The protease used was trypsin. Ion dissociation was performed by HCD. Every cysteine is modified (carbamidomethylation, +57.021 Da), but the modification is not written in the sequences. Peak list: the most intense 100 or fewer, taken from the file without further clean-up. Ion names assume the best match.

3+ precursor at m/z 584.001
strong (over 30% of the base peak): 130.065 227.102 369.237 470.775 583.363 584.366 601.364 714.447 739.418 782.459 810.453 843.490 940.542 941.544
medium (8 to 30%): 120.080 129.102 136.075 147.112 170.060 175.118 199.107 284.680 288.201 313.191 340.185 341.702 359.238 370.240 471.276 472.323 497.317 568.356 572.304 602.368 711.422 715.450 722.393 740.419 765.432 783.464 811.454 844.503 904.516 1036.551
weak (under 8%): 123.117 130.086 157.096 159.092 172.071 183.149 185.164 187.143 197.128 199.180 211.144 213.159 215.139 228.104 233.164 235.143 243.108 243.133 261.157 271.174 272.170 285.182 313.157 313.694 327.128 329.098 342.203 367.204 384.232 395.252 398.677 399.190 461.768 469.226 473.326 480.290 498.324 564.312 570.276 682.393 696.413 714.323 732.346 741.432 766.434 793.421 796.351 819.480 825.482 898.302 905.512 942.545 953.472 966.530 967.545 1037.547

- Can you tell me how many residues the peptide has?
  The peptide has 17 residues.

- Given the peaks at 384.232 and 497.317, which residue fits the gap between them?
  Between the peaks lies a gap of 113.085, matching leucine or isoleucine (L/I), for which the residue mass is 113.084.

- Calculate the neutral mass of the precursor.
  It comes to 1748.981 Da, via (m/z − 1.00728) × 3.

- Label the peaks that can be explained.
  172.07,internal GGG
175.12,y1
199.11,internal PE-CO
215.14,internal EI-CO
227.10,internal PE
228.10,internal PE isotope
243.11,internal AGGG
243.13,internal EI
271.17,y2-NH3
284.68,b5++
285.18,b5++ isotope
288.20,y2
313.19,b6++
313.69,b6++ isotope
340.19,internal PEI
341.70,b7++
342.20,b7++ isotope
359.24,y3
367.20,b3-NH3
384.23,b3
461.77,y8-H2O++
469.23,internal PEIE
470.78,y8++
471.28,y8++ isotope
472.32,y4
473.33,y4 isotope
480.29,b4-NH3
497.32,b4
498.32,b4 isotope
568.36,b5
601.36,y5
602.37,y5 isotope
682.39,b7
711.42,a8
714.45,y6
715.45,y6 isotope
722.39,b8-NH3
739.42,b8
740.42,b8 isotope
782.46,a9
783.46,a9 isotope
793.42,b9-NH3
810.45,b9
811.45,b9 isotope
825.48,y7-H2O
843.49,y7
940.54,y8
941.54,y8 isotope
942.55,y8 2nd isotope
1036.55,b11
1037.55,b11 isotope

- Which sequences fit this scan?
  (+43.01)-RALIAGGGAPEIELALR
Confidence: almost certain, 99%
Alternative assignments: none

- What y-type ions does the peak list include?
  y1, y2, y3, y4, y5, y6, y7 and y8.